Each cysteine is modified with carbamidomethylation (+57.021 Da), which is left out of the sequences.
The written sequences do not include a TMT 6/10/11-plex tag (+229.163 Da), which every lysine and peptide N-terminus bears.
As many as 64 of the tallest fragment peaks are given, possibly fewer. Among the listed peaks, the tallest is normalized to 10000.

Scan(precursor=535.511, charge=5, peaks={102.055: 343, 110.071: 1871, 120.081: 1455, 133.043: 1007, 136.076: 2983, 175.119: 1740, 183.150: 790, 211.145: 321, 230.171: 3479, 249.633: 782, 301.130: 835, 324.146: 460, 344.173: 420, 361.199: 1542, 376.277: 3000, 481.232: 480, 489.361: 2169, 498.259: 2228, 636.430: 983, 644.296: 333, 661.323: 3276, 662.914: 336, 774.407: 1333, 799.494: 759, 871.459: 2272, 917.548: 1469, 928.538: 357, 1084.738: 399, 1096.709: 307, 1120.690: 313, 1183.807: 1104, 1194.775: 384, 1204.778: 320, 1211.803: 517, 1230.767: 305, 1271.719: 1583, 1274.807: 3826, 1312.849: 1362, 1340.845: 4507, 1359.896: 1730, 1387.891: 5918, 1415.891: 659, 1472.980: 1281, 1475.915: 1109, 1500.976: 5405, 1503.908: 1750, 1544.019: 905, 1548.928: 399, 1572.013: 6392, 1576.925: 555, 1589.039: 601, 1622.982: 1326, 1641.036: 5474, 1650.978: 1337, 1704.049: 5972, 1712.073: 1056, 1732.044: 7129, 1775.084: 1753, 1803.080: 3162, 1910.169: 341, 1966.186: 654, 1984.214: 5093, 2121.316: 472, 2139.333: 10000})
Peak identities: y(1) +R at 175.119, y(2) +W at 361.199, y(3) +H at 498.259, y(3)^2+ at 249.633, y(4) +Y at 661.323, y(5) +L at 774.407, y(6) +P at 871.459, b(4) at 917.548, b(5) +K at 1274.807, b(6) +I at 1387.891, b(7) +L at 1500.976, b(8) +A at 1572.013, b(9) +C at 1732.044, b(10) +A at 1803.080, y(2)-NH3 at 344.173, y(3)-NH3 at 481.232, y(4)-NH3 at 644.296, a(6) at 1359.896, a(7) at 1472.980, a(8) at 1544.019, a(9) at 1704.049, a(10) at 1775.084, internal-PL-CO at 183.150, internal-PL at 211.145, internal-YH at 301.130, internal-HW at 324.146, imm. H at 110.071, imm. C(cam) at 133.043, imm. Y at 136.076, intact tag at 230.171
Sequence: SKQDKILACAPLYHWR (secure, 99%)
Modifications: only the fixed ones; Formula: C114[13C]12H200N29[15N]3O29S; Calculated monoisotopic mass: 2672.5193 Da; Share of listed intensity explained: 58%; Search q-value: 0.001; From protein: Integrin alpha-V (ITGAV, P06756); Location: 130-145; Protein's organism: Homo sapiens; Observed mass: 2672.519 Da; Order not shown by the fragments: S1-D4

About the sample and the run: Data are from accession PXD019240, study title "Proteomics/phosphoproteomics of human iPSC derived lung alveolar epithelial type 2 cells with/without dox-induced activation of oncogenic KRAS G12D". The sample was sourced from Homo sapiens. Conditions of this sample: strain: iPSC line with NKX2-1 GFP and SFTPC tdTomato reporters; material: iPSC-derived alveolar epithelial type 2 cells; genotype: doxycycline-inducible KRAS G12D in AAVS1; extract: whole proteome; tmt mix: doxycycline vs vehicle. Digestion enzyme: trypsin. Instrument = Q Exactive HF-X. Fragments with a clear isotope pattern were recalculated as singly charged ions.